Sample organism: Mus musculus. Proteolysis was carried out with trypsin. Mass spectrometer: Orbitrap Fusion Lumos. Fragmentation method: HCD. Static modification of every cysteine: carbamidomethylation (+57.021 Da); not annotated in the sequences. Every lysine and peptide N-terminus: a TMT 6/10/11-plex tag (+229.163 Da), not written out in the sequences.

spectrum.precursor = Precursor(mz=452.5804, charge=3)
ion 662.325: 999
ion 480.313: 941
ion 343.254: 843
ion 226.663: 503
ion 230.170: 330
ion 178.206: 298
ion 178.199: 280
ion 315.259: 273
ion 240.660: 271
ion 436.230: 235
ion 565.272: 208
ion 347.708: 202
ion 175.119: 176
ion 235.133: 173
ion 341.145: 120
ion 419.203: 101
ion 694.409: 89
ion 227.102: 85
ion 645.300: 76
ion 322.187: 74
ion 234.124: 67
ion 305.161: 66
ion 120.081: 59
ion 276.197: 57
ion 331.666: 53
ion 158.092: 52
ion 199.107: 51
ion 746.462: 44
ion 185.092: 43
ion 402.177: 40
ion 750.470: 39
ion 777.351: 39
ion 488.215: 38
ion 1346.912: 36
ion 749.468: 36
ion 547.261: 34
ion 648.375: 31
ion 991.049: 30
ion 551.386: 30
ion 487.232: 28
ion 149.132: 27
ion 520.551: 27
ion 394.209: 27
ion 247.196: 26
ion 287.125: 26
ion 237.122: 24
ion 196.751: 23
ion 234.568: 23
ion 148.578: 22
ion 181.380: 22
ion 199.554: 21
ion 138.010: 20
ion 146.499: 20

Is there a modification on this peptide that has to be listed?
Negative.

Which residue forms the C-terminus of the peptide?
R = arginine.

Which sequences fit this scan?
LHVDPENFR (confidence 99%)

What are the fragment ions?
120.081: immonium F
158.092: y1-NH3
175.119: y1
199.107: internal-PE-CO
227.102: internal-PE
230.170: intact tag
240.660: b2^2
305.161: y2-NH3
315.259: a1
322.187: y2
331.666: y5^2
341.145: internal-PEN
343.254: b1
347.708: b4^2
419.203: y3-NH3
436.230: y3
480.313: b2
488.215: internal-PENF
547.261: y4-H2O
551.386: a3
565.272: y4
645.300: y5-NH3
662.325: y5
694.409: b4
777.351: y6